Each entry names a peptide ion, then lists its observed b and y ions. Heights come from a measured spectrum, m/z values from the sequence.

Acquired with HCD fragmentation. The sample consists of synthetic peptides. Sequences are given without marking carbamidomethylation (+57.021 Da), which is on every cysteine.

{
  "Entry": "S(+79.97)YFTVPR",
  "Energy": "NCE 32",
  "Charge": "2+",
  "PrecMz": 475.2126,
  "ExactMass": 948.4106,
  "ions": {"175.119": [0.06, "y(1)"],"272.172": [0.22, "y(2)"],"310.182": [0.04, "y(5)(2+)"],"331.069": [0.02, "b(2)"],"371.240": [0.17, "y(3)"],"472.288": [1.00, "y(4)"],"478.137": [0.02, "b(3)"],"619.356": [0.58, "y(5)"],"782.420": [0.10, "y(6)"]}
}

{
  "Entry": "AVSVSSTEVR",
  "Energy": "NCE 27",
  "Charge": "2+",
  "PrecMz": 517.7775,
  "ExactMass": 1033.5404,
  "ions": {"171.113": [0.38, "b(2)"],"175.119": [0.02, "y(1)"],"258.145": [0.15, "b(3)"],"274.187": [0.04, "y(2)"],"357.213": [0.02, "b(4)"],"389.209": [0.01, "y(7)(2+)"],"403.230": [0.02, "y(3)"],"432.725": [0.04, "y(8)(2+)"],"444.245": [0.02, "b(5)"],"482.259": [0.01, "y(9)(2+)"],"504.278": [0.06, "y(4)"],"591.310": [0.18, "y(5)"],"678.342": [0.87, "y(6)"],"777.410": [0.18, "y(7)"],"864.442": [1.00, "y(8)"]}
}

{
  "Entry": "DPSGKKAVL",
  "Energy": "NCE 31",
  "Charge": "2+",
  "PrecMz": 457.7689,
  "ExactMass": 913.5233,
  "ions": {"132.102": [0.15, "y(1)"],"213.087": [0.13, "b(2)"],"231.170": [0.06, "y(2)"],"300.119": [0.05, "b(3)"],"351.729": [0.11, "y(7)(2+)"],"392.222": [0.07, "b(8)(2+)"],"400.255": [1.00, "y(8)(2+)"],"430.302": [0.06, "y(4)"],"558.397": [0.03, "y(5)"],"615.419": [0.12, "y(6)"],"702.451": [0.26, "y(7)"],"783.436": [0.05, "b(8)"]}
}

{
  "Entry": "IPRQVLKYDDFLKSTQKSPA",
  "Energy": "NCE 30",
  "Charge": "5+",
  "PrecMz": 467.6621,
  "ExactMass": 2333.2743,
  "ions": {"187.108": [1.00, "y(2)"],"274.140": [0.20, "y(3)"],"297.690": [0.03, "b(5)(2+)"],"402.235": [0.08, "y(4)"],"418.279": [0.02, "b(7)(2+)"],"423.738": [0.08, "y(8)(2+)"],"459.250": [0.02, "b(11)(3+)"],"480.280": [0.06, "y(9)(2+)"],"495.304": [0.02, "b(4)"],"499.811": [0.02, "b(8)(2+)"],"530.293": [0.06, "y(5)"],"543.282": [0.03, "y(14)(3+)"],"553.814": [0.06, "y(10)(2+)"],"557.324": [0.05, "b(9)(2+)"],"580.977": [0.02, "y(15)(3+)"],"594.372": [0.42, "b(5)"],"602.337": [0.01, "b(15)(3+)"],"611.327": [0.04, "y(11)(2+)"],"614.838": [0.09, "b(10)(2+)"],"631.341": [0.05, "y(6)"],"645.023": [0.03, "b(16)(3+)"],"668.841": [0.08, "y(12)(2+)"],"688.372": [0.23, "b(11)(2+)"],"707.456": [0.02, "b(6)"],"718.373": [0.10, "y(7)"],"750.372": [0.09, "y(13)(2+)"],"814.420": [0.05, "y(14)(2+)"],"846.468": [0.05, "y(8)"]}
}

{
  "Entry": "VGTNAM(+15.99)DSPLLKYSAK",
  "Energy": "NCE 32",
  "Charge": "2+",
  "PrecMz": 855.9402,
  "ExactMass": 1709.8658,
  "ions": {"147.113": [0.34, "y(1)"],"157.097": [0.18, "b(2)"],"218.150": [0.29, "y(2)"],"258.145": [0.14, "b(3)"],"305.182": [0.76, "y(3)"],"372.188": [0.13, "b(4)"],"443.225": [0.24, "b(5)"],"468.245": [0.99, "y(4)"],"590.260": [0.05, "b(6)"],"596.340": [0.84, "y(5)"],"634.831": [0.07, "y(11)(2+)"],"670.350": [0.17, "y(12)(2+)"],"705.287": [0.17, "b(7)"],"709.424": [0.34, "y(6)"],"727.371": [0.37, "y(13)(2+)"],"777.895": [0.26, "y(14)(2+)"],"792.319": [0.08, "b(8)"],"806.406": [0.40, "y(15)(2+)"],"822.508": [0.06, "y(7)"],"919.561": [1.00, "y(8)"],"1002.456": [0.11, "b(10)"],"1006.593": [0.84, "y(9)"],"1115.540": [0.11, "b(11)"],"1121.620": [0.88, "y(10)"],"1268.656": [0.58, "y(11)"],"1339.693": [0.30, "y(12)"],"1453.736": [0.06, "y(13)"]}
}

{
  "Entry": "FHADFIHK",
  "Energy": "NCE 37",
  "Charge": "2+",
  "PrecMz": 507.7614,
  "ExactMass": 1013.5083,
  "ions": {"147.113": [0.20, "y(1)"],"284.172": [0.62, "y(2)"],"285.135": [1.00, "b(2)"],"356.172": [0.13, "b(3)"],"397.256": [0.06, "y(3)"],"434.227": [0.26, "y(7)(2+)"],"471.199": [0.28, "b(4)"],"544.324": [0.10, "y(4)"],"618.267": [0.19, "b(5)"],"659.351": [0.09, "y(5)"],"730.388": [0.32, "y(6)"],"867.447": [0.02, "y(7)"]}
}

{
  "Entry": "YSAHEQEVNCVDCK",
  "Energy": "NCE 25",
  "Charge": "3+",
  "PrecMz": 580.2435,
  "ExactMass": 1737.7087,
  "ions": {"147.113": [0.04, "y(1)"],"251.103": [0.06, "b(2)"],"261.123": [0.01, "y(4)(2+)"],"307.143": [0.28, "y(2)"],"341.138": [0.09, "y(5)(2+)"],"358.654": [0.05, "b(6)(2+)"],"398.160": [0.21, "y(6)(2+)"],"422.170": [0.33, "y(3)"],"423.175": [0.39, "b(7)(2+)"],"447.694": [0.07, "y(7)(2+)"],"472.709": [0.18, "b(8)(2+)"],"512.215": [0.02, "y(8)(2+)"],"521.239": [0.34, "y(4)"],"529.731": [0.16, "b(9)(2+)"],"588.241": [0.06, "b(5)"],"609.746": [0.15, "b(10)(2+)"],"659.280": [0.01, "b(11)(2+)"],"681.269": [0.45, "y(5)"],"709.295": [0.03, "y(11)(2+)"],"716.300": [0.11, "b(6)"],"716.794": [0.03, "b(12)(2+)"],"744.814": [0.11, "y(12)(2+)"],"788.330": [0.20, "y(13)(2+)"],"795.312": [1.00, "y(6)"],"845.342": [0.67, "b(7)"],"894.381": [0.10, "y(7)"],"944.411": [0.23, "b(8)"],"1023.423": [0.02, "y(8)"],"1058.454": [0.07, "b(9)"]}
}

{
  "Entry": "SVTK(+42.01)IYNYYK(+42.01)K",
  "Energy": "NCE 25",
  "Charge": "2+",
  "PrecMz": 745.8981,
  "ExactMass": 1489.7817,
  "ions": {"147.113": [0.14, "y(1)"],"187.108": [0.15, "b(2)"],"288.155": [0.05, "b(3)"],"317.218": [0.14, "y(2)"],"458.261": [0.18, "b(4)"],"480.282": [0.14, "y(3)"],"571.345": [0.16, "b(5)"],"602.324": [0.14, "y(8)(2+)"],"643.345": [0.12, "y(4)"],"652.848": [0.76, "y(9)(2+)"],"702.382": [0.01, "y(10)(2+)"],"734.408": [0.04, "b(6)"],"757.388": [0.26, "y(5)"],"848.451": [0.02, "b(7)"],"920.451": [1.00, "y(6)"],"1011.515": [0.05, "b(8)"],"1033.535": [0.63, "y(7)"],"1174.578": [0.02, "b(9)"],"1203.641": [0.16, "y(8)"],"1304.688": [0.23, "y(9)"],"1344.683": [0.03, "b(10)"]}
}

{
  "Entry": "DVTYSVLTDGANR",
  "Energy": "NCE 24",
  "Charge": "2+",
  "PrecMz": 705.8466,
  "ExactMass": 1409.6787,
  "ions": {"175.119": [0.02, "y(1)"],"215.103": [0.23, "b(2)"],"289.162": [0.05, "y(2)"],"316.150": [0.31, "b(3)"],"317.151": [0.01, "y(6)(2+)"],"360.199": [0.03, "y(3)"],"417.220": [0.20, "y(4)"],"479.214": [0.06, "b(4)"],"532.247": [0.26, "y(5)"],"548.275": [0.05, "y(10)(2+)"],"566.246": [0.12, "b(5)"],"598.799": [0.16, "y(11)(2+)"],"633.295": [0.70, "y(6)"],"665.314": [0.08, "b(6)"],"746.379": [1.00, "y(7)"],"778.398": [0.07, "b(7)"],"845.448": [0.38, "y(8)"],"879.446": [0.03, "b(8)"],"932.480": [0.75, "y(9)"],"1095.543": [0.27, "y(10)"],"1196.591": [0.17, "y(11)"]}
}

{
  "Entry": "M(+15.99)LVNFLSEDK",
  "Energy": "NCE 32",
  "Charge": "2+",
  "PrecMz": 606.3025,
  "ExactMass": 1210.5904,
  "ions": {"147.113": [0.13, "y(1)"],"261.127": [0.61, "b(2)"],"262.140": [0.25, "y(2)"],"360.195": [0.45, "b(3)"],"391.182": [0.09, "y(3)"],"474.238": [0.03, "b(4)"],"478.214": [0.57, "y(4)"],"591.298": [0.33, "y(5)"],"621.307": [0.07, "b(5)"],"738.367": [0.30, "y(6)"],"852.410": [1.00, "y(7)"],"951.478": [1.00, "y(8)"],"1064.562": [0.15, "y(9)"]}
}